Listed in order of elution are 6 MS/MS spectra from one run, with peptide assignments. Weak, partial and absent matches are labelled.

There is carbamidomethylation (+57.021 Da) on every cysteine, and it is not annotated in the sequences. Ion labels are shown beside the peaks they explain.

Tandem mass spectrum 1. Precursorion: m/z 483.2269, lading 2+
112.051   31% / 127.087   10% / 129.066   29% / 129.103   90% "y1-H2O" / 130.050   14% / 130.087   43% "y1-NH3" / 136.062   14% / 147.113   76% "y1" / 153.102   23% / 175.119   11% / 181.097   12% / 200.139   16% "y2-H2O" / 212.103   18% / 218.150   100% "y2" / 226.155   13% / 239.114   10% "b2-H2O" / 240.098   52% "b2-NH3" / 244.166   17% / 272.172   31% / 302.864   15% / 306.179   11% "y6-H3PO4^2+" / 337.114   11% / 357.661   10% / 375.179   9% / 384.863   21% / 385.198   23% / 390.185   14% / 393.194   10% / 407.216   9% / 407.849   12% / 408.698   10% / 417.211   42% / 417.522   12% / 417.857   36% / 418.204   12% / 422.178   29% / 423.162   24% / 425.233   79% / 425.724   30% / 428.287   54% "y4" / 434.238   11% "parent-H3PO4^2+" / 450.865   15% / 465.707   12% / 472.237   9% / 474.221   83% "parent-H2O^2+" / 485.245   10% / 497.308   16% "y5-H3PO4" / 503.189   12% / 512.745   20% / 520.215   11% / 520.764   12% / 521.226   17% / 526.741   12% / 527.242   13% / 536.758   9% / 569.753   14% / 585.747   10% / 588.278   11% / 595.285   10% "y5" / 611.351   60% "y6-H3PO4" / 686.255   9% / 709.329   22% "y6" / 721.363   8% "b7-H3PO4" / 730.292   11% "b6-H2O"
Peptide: QQNS(+79.97)PLAK - 99%
PTMs: phosphorylation on S4
Theoretical neutral mass: 964.4379 Da
Precursor mass error: +1.4 ppm
Cleavages seen: 5 of 7
Organism: Homo sapiens

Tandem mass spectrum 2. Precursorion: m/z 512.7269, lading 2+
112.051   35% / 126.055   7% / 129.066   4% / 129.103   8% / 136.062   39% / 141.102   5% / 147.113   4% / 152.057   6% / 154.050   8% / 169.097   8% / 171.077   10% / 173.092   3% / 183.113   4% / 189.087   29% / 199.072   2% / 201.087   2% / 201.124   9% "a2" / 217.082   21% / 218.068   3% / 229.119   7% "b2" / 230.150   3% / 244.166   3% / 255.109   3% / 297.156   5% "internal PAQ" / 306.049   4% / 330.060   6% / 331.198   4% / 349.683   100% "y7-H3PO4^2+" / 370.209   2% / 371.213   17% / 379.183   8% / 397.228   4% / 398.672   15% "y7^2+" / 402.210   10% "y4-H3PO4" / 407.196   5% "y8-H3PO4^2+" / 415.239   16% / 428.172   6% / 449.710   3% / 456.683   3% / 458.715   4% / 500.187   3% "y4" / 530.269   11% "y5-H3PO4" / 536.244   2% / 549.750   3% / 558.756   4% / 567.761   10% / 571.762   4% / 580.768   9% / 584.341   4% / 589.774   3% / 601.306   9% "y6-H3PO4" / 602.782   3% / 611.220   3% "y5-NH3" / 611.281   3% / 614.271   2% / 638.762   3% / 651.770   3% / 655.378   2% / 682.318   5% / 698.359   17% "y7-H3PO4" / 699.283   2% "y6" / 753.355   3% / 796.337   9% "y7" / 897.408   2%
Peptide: LDPAQS(+79.97)ASR - 55%; alternatively LDPAQSAS(+79.97)R - 45%
Positional isomers that this scan does not fully resolve.
Organism: Homo sapiens

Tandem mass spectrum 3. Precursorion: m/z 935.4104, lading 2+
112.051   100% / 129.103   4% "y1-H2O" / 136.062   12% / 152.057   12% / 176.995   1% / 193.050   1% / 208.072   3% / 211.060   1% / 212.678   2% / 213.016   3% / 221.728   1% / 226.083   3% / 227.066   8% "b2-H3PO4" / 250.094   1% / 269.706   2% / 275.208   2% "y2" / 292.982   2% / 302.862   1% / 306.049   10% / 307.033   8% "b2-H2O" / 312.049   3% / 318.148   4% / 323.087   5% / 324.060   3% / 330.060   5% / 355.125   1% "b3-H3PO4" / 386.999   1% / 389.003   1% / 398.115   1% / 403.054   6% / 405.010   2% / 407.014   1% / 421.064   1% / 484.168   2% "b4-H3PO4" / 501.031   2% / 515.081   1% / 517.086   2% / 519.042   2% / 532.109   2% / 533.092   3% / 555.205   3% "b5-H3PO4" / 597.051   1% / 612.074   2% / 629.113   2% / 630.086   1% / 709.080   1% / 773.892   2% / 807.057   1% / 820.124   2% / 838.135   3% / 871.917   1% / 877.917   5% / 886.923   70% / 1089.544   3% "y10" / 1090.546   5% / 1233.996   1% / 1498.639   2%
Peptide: (+42.01)-S(+79.97)DQEAKPSTEDLGDKK - 90%
PTMs: acetylation on the N-terminus and phosphorylation on S1
Theoretical neutral mass: 1868.8041 Da
Precursor mass error: +1.2 ppm
Cleavages seen: 2 of 15
Organism: Homo sapiens

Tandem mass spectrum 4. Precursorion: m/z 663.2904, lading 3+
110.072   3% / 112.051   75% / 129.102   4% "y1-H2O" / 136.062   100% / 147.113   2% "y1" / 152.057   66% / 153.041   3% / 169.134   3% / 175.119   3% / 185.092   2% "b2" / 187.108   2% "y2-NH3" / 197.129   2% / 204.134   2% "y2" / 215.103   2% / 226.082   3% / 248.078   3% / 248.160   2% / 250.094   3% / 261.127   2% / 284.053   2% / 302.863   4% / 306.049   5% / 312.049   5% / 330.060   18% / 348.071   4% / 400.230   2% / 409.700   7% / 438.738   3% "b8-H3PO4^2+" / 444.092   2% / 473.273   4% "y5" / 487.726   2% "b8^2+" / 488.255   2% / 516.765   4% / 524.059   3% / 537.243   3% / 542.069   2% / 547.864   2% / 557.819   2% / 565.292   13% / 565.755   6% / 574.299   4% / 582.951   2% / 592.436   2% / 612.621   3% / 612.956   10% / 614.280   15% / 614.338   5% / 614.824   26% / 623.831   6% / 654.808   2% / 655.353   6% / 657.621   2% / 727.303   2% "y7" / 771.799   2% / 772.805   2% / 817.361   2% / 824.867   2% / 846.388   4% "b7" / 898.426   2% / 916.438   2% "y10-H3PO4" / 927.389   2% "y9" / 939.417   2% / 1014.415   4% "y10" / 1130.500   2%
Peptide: SPQRS(+79.97)PLQSAESS(+79.97)PTAGK - 55%; alternatively SPQRS(+79.97)PLQSAES(+79.97)SPTAGK - 15%; alternatively S(+79.97)PQRSPLQSAESS(+79.97)PTAGK - 15%
Positional isomers that this scan does not fully resolve.
Organism: Homo sapiens

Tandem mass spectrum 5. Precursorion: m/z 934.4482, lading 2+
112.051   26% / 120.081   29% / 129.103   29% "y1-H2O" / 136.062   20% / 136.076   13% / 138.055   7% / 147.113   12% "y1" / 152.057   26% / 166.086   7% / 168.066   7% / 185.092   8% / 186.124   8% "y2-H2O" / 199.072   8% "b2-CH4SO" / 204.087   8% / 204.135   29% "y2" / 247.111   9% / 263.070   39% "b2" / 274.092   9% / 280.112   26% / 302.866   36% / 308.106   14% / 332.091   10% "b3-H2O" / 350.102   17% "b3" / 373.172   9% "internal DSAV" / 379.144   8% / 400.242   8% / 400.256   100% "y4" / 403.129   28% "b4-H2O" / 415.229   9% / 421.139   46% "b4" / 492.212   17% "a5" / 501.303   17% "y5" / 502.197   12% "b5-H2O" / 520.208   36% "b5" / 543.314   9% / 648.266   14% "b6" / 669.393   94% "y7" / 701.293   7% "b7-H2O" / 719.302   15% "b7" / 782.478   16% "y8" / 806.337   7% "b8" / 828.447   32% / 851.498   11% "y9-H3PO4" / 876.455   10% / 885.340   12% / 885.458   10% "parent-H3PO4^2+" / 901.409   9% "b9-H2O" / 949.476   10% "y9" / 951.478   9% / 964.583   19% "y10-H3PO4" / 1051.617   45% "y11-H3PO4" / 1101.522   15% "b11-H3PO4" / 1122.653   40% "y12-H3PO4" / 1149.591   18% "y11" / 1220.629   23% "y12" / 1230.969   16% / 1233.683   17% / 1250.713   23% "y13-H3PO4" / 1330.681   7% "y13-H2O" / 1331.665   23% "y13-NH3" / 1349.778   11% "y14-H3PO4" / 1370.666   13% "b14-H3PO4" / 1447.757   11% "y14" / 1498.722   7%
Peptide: M(+15.99)DSAVQASLS(+79.97)LPATPVGK - 99%
PTMs: oxidation on M1 and phosphorylation on S10
Theoretical neutral mass: 1866.8798 Da
Precursor mass error: +1.1 ppm
Cleavages seen: 14 of 17
Organism: Homo sapiens

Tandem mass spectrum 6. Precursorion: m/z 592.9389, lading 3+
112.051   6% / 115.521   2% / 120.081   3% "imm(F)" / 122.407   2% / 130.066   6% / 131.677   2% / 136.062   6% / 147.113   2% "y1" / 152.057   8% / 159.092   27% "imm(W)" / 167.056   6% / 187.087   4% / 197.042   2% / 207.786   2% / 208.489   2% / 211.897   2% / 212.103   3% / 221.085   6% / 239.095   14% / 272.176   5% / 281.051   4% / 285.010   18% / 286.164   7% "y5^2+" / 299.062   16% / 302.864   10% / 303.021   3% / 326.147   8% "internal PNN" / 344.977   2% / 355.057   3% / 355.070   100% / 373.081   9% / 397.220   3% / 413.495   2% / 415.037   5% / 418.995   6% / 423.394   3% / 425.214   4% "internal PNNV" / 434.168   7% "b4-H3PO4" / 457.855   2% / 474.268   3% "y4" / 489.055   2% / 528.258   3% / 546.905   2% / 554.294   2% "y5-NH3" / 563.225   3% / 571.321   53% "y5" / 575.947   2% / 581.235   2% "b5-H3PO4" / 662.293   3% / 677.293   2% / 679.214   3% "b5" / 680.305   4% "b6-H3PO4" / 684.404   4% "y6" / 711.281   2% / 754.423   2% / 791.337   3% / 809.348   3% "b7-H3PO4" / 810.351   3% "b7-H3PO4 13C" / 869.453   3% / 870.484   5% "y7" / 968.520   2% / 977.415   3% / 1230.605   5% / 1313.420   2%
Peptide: NS(+79.97)SYFVEWIPNNVK - 50%; alternatively NSS(+79.97)YFVEWIPNNVK - 50%
Positional isomers that this scan does not fully resolve.

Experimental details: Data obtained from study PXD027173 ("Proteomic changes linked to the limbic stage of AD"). The analysed material came from Homo sapiens. The sample: material: brain tissue, entorhinal cortex; clinical group: Alzheimer's disease (Braak stage III-IV); extract: Fe(III)-IMAC phosphopeptide enrichment. Digest: trypsin. Instrument and fragmentation method: Q Exactive HF, HCD.